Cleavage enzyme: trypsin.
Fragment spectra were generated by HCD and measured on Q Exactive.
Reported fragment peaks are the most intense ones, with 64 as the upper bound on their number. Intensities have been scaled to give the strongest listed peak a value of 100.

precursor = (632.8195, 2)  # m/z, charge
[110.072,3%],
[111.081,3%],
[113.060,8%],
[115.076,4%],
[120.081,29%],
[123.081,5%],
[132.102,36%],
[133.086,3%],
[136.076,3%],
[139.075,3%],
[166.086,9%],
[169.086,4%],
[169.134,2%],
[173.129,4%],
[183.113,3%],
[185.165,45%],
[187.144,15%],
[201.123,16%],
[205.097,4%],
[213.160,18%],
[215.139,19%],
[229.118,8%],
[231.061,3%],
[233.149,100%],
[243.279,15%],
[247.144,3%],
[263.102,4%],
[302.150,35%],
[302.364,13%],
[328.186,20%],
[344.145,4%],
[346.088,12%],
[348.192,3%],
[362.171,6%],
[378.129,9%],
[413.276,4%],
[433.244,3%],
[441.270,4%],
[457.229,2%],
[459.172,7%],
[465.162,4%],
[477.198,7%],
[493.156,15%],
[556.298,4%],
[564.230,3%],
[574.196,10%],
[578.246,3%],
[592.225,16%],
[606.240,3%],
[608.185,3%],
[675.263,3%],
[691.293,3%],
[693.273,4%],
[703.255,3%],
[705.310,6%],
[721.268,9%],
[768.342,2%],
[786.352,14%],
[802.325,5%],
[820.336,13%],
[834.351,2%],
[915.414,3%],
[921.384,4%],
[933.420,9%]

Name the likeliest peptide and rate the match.
VIDIDDDFVTL (99%)

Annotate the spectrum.
m/z 120.081: F immonium
m/z 132.102: y(1)
m/z 173.129: VT-CO internal
m/z 183.113: VT-H2O internal
m/z 185.165: a(2)
m/z 201.123: VT internal
m/z 213.160: b(2)
m/z 215.139: y(2)-H2O
m/z 229.118: ID internal
m/z 231.061: DD internal
m/z 233.149: y(2)
m/z 247.144: FV internal
m/z 263.102: DF internal
m/z 328.186: b(3)
m/z 344.145: DID internal
m/z 346.088: DDD internal
m/z 348.192: FVT internal
m/z 362.171: DFV internal
m/z 378.129: DDF internal
m/z 413.276: a(4)
m/z 441.270: b(4)
m/z 457.229: IDID internal
m/z 459.172: DIDD internal
m/z 477.198: DDFV internal
m/z 493.156: DDDF internal
m/z 556.298: b(5)
m/z 768.342: b(7)-H2O
m/z 786.352: b(7)
m/z 915.414: b(8)-H2O
m/z 933.420: b(8)

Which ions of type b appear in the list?
b2, b3, b4, b5, b7 and b8.

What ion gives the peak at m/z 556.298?
It is b(5) at m/z 556.298: the first 5 residues (VIDID), charge 1+.

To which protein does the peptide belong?
30S ribosomal protein S1 (rpsA, A0A0C9PEH3), residues 28 to 38; number of other genes with the same peptide: 1.

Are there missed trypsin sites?
No missed cleavages.